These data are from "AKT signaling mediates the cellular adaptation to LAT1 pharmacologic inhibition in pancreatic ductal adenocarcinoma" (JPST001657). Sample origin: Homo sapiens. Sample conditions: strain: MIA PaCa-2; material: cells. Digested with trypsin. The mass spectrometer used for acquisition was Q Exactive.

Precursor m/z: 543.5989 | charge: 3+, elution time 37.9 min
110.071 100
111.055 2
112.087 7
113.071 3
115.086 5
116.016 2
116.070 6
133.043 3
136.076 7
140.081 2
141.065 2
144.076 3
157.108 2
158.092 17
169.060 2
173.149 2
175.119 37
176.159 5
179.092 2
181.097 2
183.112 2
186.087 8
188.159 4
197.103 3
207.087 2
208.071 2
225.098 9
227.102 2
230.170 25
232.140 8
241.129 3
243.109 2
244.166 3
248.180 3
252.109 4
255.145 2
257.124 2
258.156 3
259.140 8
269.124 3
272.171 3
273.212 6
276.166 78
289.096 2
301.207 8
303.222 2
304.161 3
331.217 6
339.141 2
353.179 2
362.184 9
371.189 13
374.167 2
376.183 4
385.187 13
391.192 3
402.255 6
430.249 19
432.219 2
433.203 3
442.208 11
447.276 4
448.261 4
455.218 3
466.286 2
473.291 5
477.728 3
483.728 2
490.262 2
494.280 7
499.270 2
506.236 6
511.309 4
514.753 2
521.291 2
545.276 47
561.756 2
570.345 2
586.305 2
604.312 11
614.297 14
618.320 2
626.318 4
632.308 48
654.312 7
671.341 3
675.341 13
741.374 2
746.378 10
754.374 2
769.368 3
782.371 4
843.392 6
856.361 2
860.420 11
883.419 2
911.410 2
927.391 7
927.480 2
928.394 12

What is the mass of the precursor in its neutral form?
1627.775 Da = 3 × (m/z − 1.00728).

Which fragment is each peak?
175.119 is y1 +R, 276.166 is y2 +T, 391.192 is y3 +D, 490.262 is y4 +V, 618.320 is y5 +Q, 675.341 is y6 +G, 746.378 is y7 +A, 860.420 is y8 +N, 301.207 is b1 +(tmt)-A, 430.249 is b2 +E, 545.276 is b3 +N(deam), 632.308 is b4 +S, 769.368 is b5 +H, 385.187 is b5(2+), 442.208 is b6(2+) +N, 477.728 is b7(2+) +A, 506.236 is b8(2+) +G, 157.108 is y1-H2O, 158.092 is y1-NH3, 258.156 is y2-H2O, 259.140 is y2-NH3, 374.167 is y3-NH3, 843.392 is y8-NH3, 614.297 is b4-H2O, 376.183 is b5-H2O(2+), 433.203 is b6-H2O(2+), 561.756 is b9-NH3(2+), 273.212 is a1, 402.255 is a2, 604.312 is a4, 741.374 is a5, 186.087 is internal-NA, 197.103 is internal-SH-CO, 207.087 is internal-SH-H2O, 225.098 is internal-SH, 243.109 is internal-NAG, 252.109 is internal-HN, 257.124 is internal-AGQ, 339.141 is internal-SHN, 110.071 is immonium H, 112.087 is immonium R-NH3, 230.170 is whole tag

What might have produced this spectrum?
(tmt)-AEN(deam)SHNAGQVDTR (99%)

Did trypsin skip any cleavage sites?
Count: 0.